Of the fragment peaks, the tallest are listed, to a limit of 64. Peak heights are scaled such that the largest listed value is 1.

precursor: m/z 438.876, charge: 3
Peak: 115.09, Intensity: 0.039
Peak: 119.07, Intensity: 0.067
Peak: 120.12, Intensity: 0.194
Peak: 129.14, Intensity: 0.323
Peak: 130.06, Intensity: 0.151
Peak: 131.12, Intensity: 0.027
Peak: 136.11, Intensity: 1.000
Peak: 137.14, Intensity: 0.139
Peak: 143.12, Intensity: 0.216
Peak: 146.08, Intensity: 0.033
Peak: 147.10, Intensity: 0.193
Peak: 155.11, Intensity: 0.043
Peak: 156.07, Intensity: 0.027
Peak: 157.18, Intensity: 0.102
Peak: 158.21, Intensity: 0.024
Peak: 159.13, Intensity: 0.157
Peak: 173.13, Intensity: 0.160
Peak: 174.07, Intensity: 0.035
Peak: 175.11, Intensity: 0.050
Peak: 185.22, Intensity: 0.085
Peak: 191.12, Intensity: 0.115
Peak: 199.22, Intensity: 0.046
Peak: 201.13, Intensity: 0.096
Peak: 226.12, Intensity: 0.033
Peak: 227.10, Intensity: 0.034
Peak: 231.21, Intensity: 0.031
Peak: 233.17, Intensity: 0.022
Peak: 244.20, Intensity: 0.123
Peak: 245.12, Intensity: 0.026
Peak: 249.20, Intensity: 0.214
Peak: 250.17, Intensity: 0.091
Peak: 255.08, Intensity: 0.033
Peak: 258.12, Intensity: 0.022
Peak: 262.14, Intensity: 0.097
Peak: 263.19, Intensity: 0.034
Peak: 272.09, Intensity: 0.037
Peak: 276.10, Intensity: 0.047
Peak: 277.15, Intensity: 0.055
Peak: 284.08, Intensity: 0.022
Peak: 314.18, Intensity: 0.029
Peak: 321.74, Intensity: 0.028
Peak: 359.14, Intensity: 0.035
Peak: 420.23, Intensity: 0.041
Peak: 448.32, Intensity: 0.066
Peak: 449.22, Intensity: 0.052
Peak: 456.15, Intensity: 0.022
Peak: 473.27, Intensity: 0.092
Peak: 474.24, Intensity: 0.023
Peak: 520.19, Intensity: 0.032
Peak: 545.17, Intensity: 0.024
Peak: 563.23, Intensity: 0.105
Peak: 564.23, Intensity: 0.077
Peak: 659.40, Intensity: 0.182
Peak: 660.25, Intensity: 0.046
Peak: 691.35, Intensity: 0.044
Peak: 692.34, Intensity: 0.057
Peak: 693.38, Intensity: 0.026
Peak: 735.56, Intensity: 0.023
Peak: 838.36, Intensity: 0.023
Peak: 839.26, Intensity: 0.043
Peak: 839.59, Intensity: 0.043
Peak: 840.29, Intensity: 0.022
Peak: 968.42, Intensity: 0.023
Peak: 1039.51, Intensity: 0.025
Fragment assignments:
ion	m/z
y1	147.10
y2	262.14
y4	448.32
y5	563.23
y6	691.35
y7	838.36
b2	277.15
y1-H2O	129.14
y2-H2O	244.20
y5-H2O	545.17
a2	249.20
imm. F	120.12
imm. Y	136.11
Best candidate: YLAEFKDGEDK - very strong
Modified residues: none | Theoretical neutral mass: 1313.6139 Da | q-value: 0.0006 | Source protein: 14-3-3 domain-containing protein (AB1Y20_020595, A0AB34JYH1) | Taxon: Prymnesium parvum | Observed mass: 1313.606 Da | Residues whose order the peaks leave open: Y1-L2, A3-E4, G8-E9

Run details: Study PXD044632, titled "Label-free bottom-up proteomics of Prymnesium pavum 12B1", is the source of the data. The sample was taken from Prymnesium parvum. Conditions of this sample: strain: 12B1; material: lyophilized cell pellet; extract: tryptic peptides (urea/SDS lysate). Digest: trypsin. The measurements used Orbitrap Fusion as the mass spectrometer and HCD for fragmentation. Fragments were measured at unit resolution, so match them within 0.5 m/z.